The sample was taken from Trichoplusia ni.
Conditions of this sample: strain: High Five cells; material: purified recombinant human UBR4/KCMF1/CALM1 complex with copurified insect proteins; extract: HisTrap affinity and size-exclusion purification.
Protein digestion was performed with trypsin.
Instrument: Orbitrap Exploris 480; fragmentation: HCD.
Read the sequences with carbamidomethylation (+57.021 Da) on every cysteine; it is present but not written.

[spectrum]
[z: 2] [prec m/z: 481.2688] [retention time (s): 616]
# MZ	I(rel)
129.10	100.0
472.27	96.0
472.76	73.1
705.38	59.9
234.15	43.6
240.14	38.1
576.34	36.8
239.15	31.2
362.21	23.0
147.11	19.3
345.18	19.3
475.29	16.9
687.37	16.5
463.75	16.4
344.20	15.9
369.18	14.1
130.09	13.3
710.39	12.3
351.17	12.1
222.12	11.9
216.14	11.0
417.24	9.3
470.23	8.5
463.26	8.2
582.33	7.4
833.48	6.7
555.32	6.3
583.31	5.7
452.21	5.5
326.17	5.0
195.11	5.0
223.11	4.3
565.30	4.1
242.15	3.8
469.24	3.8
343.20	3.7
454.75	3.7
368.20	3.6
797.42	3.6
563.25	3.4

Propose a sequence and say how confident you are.
* QKETIQSK [0.99]

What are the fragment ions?
129.10: y1-H2O, 472.27: prec-H2O++, 472.76: prec-NH3++, 705.38: y6, 234.15: y2, 240.14: b2-NH3, 576.34: y5, 239.15: b2-H2O, 362.21: y3, 147.11: y1, 345.18: y3-NH3, 475.29: y4, 687.37: y6-H2O, 344.20: y3-H2O, 369.18: b3-NH3, 130.09: y1-NH3, 710.39: b6-H2O, 216.14: y2-H2O, 417.24: y7++, 470.23: b4-NH3, 582.33: b5-H2O, 833.48: y7, 583.31: b5-NH3, 242.15: IQ internal, 469.24: b4-H2O, 343.20: TIQ internal, 368.20: b3-H2O, 797.42: b7-H2O

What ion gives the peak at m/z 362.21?
That's y3 at m/z 362.21, in other words the last 3 residues (QSK), charge 1+.

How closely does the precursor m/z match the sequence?
A theoretical m/z of 481.2693 puts the error at -1.0 ppm.

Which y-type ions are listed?
y1, y2, y3, y4, y5, y6 and y7.